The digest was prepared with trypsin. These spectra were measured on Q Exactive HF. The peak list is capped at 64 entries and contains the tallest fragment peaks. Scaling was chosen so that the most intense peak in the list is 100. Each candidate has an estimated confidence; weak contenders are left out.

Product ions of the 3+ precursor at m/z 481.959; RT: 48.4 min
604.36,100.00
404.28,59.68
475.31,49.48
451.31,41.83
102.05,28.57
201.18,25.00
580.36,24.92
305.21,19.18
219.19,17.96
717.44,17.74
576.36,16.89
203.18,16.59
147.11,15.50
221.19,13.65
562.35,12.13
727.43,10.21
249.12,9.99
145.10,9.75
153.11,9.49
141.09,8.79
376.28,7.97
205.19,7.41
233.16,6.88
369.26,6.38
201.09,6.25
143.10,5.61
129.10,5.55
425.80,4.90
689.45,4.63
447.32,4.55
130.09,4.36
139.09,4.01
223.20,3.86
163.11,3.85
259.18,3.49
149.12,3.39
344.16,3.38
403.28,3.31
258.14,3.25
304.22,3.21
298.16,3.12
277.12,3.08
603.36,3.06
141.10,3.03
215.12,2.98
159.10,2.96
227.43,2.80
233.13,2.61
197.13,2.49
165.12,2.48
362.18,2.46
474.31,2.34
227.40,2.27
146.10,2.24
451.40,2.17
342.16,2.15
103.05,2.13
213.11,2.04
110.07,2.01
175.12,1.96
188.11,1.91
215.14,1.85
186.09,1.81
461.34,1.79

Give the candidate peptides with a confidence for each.
(itraq8)-VAELFEK(itraq8)
ID confidence: 98%
Alternative assignments: nothing close

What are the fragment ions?
102.05 [imm. E]; 201.09 [internal AE]; 277.12 [internal FE]; 305.21 [whole tag]; 376.28 [a1]; 404.28 [b1]; 447.32 [a2]; 451.31 [y1]; 475.31 [b2]; 562.35 [y2-H2O]; 576.36 [a3]; 580.36 [y2]; 604.36 [b3]; 689.45 [a4]; 717.44 [b4]; 727.43 [y3]

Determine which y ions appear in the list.
y1, y2 and y3.